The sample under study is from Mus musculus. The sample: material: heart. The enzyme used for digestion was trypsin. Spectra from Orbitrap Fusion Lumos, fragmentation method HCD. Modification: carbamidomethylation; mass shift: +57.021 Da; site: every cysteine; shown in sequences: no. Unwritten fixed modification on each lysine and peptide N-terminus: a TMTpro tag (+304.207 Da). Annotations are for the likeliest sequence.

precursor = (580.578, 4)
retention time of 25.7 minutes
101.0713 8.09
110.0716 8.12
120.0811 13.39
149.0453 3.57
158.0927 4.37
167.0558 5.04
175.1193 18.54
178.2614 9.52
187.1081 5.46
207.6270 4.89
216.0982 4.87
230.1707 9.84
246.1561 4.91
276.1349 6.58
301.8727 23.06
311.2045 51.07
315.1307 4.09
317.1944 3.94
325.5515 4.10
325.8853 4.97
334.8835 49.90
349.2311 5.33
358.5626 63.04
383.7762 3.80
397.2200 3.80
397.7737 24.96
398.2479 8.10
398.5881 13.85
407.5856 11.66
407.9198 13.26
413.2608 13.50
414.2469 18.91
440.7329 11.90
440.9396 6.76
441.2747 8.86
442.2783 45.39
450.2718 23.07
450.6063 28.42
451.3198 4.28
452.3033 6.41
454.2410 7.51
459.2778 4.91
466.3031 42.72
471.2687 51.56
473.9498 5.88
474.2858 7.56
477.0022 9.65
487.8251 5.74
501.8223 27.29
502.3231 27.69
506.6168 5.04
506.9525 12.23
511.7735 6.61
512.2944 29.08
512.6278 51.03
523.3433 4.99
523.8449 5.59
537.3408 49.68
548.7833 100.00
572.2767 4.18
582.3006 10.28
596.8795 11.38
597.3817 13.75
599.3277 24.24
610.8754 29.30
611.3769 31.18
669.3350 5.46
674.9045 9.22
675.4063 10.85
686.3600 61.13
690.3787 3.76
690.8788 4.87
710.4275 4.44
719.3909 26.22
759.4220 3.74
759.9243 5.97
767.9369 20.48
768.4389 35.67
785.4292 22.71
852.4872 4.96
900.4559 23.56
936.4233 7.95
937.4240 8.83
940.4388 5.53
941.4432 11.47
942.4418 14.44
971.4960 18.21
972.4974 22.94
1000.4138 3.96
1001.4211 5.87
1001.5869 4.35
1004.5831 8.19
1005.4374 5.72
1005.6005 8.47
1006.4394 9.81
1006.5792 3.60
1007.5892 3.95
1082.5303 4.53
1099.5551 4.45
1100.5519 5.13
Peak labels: immonium Q at 101.0713; immonium H at 110.0716; immonium F at 120.0811; y1-NH3 at 158.0927; y1 at 175.1193; internal VS at 187.1081; y4(2+) at 207.6270; internal SQ at 216.0982; y2 at 246.1561; internal FQ at 276.1349; b3(3+) at 311.2045; internal QAD at 315.1307; y3 at 317.1944; b4(3+) at 334.8835; b5(3+) at 358.5626; y4-NH3 at 397.2200; b2(2+) at 397.7737; b6(3+) at 407.5856; b6(3+) 13C at 407.9198; y4 at 414.2469; b7(3+) at 450.2718; b7(3+) 13C at 450.6063; y5-NH3 at 454.2410; b3(2+) at 466.3031; y5 at 471.2687; b8(3+) at 473.9498; b8(3+) 13C at 474.2858; b4(2+) at 501.8223; b4(2+) 13C at 502.3231; b9(3+) at 512.2944; b9(3+) 13C at 512.6278; b5(2+) at 537.3408; y6-NH3 at 582.3006; y6 at 599.3277; b6(2+) at 610.8754; b6(2+) 13C at 611.3769; y7-NH3 at 669.3350; b7(2+) at 674.9045; b7(2+) 13C at 675.4063; y7 at 686.3600; b8(2+) at 710.4275; b9-NH3(2+) at 759.4220; b9-NH3(2+) 13C at 759.9243; b9(2+) at 767.9369; b9(2+) 13C at 768.4389; y8 at 785.4292; y9 at 900.4559; y10 at 971.4960; y11-NH3 at 1082.5303; y11 at 1099.5551; y11 13C at 1100.5519
Putative peptide: GKHAAFQADVSQGPAAR (confidence 99%)
Modified residues: only the fixed ones
Elemental formula: C89[13C]14H165N27[15N]4O29
Intensity explained: 65%
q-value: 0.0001
Order taken from the database: G1-K2